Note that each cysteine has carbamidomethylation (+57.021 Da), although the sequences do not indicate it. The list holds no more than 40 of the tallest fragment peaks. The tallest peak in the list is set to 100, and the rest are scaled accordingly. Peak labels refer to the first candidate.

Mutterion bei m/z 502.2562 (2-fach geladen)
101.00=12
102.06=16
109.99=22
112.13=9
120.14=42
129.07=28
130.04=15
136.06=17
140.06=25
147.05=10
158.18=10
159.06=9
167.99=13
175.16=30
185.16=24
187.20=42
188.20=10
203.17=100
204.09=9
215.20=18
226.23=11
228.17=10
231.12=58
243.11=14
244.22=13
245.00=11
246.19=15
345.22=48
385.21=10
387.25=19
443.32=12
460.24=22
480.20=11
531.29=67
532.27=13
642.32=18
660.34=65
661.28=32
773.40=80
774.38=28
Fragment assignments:
m/z 175.16: y1+
m/z 246.19: y2+
m/z 345.22: y3+
m/z 460.24: y4+
m/z 531.29: y5+
m/z 660.34: y6+
m/z 773.40: y7+
m/z 387.25: y7++
m/z 231.12: b2+
m/z 228.17: y2-H2O+
m/z 642.32: y6-H2O+
m/z 203.17: a2+
m/z 532.27: y5+ M+1
m/z 661.28: y6+ M+1
m/z 774.38: y7+ M+1
First choice: TELEADVAR
Match confidence: confident, 99%
Calculated monoisotopic mass: 1002.4982 Da
Intensity explained: 59%

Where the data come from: Sample source (organism): Chlamydomonas reinhardtii. Conditions of this sample: material: cells; genotype: expressing Venus-3xFLAG-tagged chloroplast protein; treatment: anti-FLAG affinity purification; medium: TP medium, air bubbling, 150 umol photons m-2 s-1 light; extract: FLAG pull-down eluate, in-gel tryptic digest. The protease used was trypsin. Which instrument? Orbitrap Fusion Lumos. MS2 resolution: low (0.5 m/z tolerance).